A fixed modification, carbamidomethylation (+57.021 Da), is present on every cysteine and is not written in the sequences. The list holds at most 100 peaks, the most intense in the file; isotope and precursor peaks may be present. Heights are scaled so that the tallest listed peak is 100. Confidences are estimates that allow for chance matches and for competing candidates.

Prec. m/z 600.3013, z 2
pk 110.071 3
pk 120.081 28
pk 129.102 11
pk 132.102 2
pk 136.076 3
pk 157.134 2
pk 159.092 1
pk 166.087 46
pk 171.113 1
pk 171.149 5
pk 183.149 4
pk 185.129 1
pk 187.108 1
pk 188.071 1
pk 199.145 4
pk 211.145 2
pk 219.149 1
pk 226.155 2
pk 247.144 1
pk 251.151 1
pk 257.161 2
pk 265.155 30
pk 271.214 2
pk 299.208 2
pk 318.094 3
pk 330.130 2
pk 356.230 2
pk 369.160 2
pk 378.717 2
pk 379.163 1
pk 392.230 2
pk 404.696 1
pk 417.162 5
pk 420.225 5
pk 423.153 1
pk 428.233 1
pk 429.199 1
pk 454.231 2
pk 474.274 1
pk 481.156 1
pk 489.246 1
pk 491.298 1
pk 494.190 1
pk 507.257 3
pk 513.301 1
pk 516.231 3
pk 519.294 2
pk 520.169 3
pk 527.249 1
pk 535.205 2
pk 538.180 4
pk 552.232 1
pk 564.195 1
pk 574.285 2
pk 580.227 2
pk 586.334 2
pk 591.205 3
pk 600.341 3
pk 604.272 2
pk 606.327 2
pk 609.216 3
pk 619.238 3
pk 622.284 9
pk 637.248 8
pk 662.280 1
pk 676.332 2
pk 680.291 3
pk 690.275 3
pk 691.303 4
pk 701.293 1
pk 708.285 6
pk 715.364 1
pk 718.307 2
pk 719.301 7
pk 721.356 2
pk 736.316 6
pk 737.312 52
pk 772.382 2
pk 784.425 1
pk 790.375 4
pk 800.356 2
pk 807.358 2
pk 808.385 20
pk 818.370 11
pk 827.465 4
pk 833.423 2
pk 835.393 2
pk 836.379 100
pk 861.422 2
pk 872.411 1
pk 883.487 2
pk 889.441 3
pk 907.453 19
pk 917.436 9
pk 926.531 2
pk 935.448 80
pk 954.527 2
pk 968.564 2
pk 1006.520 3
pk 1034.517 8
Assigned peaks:
y1+	166.087
y2+	265.155
b3+	257.161
b4+	420.225
b5+	507.257
b6+	622.284
b7+	737.312
b7++	369.160
b8+	836.379
b9+	935.448
b10+	1034.517
y2-H2O+	247.144
b5-H2O+	489.246
b6-H2O+	604.272
b7-H2O+	719.301
b8-H2O+	818.370
b9-H2O+	917.436
a4+	392.230
a8+	808.385
a9+	907.453
a10+	1006.520
internal VV-CO	171.149
internal VV	199.145
internal SDD	318.094
internal DDV	330.130
internal AGYS	379.163
internal SDDV	417.162
internal GYSD	423.153
internal DDVV	429.199
internal YSDD	481.156
immonium F	120.081
immonium Y	136.076
Candidate: KAGYSDDVVVF (99%)
Molecular formula: C55H82N12O18; Mass error: +0.9 ppm; Backbone bonds with an ion: 8 of 10; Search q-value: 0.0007; From protein: Protein disulfide-isomerase (pdi-3, G5ED07); Position in protein: 189-199; Observed mass: 1198.588 Da; Order not fixed by the main ion series: K1-G3

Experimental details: The sample derives from Caenorhabditis elegans. Sample conditions: strain: syp-4::ha(ie29); gfp::cosa-1(meIs8); genotype: HA-tagged SYP-4, GFP-tagged COSA-1; material: meiotic nuclei from germline; time: young adult (48 hours after L1); medium: peptone-enriched nematode growth medium with E. coli OP50; treatment: bait: anti-HA antibody (SYP-4::HA); extract: anti-HA immunoprecipitation, in-gel digestion. The proteins were cleaved with chymotrypsin.